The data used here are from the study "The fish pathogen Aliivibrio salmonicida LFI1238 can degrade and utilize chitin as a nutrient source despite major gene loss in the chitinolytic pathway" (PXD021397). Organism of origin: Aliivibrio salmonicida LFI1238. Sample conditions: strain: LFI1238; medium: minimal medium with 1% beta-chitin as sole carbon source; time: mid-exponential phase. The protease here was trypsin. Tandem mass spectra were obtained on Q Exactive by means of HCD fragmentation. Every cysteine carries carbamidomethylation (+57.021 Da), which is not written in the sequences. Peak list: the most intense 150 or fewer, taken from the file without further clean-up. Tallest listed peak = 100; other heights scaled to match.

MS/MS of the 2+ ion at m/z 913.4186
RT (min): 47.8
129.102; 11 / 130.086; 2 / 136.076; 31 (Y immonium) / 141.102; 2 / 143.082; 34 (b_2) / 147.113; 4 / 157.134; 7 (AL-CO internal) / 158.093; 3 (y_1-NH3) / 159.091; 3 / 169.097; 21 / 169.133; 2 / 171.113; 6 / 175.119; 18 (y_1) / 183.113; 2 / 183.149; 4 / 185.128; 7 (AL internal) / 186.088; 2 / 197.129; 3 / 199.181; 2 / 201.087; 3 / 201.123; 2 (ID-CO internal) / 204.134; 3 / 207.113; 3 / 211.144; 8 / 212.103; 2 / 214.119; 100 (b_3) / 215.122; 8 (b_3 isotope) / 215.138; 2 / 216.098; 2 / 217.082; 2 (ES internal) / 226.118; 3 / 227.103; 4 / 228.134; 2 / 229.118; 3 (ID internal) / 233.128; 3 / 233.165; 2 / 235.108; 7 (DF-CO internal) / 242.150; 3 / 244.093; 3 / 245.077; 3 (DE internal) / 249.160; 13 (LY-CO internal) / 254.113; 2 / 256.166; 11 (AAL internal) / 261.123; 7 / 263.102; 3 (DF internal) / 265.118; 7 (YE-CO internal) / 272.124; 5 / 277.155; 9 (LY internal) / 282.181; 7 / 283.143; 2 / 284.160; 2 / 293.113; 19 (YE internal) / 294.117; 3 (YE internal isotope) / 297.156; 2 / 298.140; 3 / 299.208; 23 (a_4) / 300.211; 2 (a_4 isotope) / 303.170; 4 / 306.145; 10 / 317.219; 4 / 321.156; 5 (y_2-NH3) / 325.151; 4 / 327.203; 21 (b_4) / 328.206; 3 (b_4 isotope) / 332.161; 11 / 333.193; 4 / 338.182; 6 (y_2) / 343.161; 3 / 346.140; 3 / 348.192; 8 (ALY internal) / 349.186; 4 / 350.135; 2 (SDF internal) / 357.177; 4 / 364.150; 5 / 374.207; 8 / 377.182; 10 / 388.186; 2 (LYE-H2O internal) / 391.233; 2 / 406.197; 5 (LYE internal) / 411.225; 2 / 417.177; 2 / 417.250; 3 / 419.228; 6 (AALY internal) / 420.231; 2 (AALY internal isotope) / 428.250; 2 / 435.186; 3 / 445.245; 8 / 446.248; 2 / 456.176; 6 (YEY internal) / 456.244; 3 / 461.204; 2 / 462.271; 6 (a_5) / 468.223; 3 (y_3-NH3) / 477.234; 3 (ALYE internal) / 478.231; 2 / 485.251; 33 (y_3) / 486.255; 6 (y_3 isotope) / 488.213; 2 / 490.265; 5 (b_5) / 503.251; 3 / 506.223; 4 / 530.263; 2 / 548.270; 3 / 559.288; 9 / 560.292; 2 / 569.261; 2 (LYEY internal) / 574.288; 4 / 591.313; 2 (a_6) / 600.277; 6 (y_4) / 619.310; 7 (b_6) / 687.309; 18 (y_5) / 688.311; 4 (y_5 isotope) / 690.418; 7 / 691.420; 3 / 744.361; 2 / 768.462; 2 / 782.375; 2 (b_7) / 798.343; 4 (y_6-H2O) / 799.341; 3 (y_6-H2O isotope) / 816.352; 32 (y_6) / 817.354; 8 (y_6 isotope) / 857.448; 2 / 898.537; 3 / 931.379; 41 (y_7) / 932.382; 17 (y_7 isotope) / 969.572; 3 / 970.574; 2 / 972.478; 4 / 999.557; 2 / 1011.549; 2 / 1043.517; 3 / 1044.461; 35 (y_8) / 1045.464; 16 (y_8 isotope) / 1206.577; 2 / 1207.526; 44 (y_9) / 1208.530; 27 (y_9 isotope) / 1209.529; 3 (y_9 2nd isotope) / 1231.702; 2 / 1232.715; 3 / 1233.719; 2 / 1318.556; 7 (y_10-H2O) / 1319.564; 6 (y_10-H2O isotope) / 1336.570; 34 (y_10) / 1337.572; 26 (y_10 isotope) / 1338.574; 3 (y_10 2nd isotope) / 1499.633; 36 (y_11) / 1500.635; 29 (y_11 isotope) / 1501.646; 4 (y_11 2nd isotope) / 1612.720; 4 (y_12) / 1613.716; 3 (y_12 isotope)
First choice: AAALYEYIDESDFYR
Est. probability: 99%
Lower-ranked matches: none in contention
Chemical formula: C84H116N18O28
Theoretical neutral mass: 1824.8206 Da
Precursor error: +1.1 ppm
Share of listed intensity explained: 73%
Protein match: Phosphoserine aminotransferase (serC, B6EHR4)
Protein positions: 271-285
Precursor neutral mass: 1824.823 Da
Residues the ladder does not order: none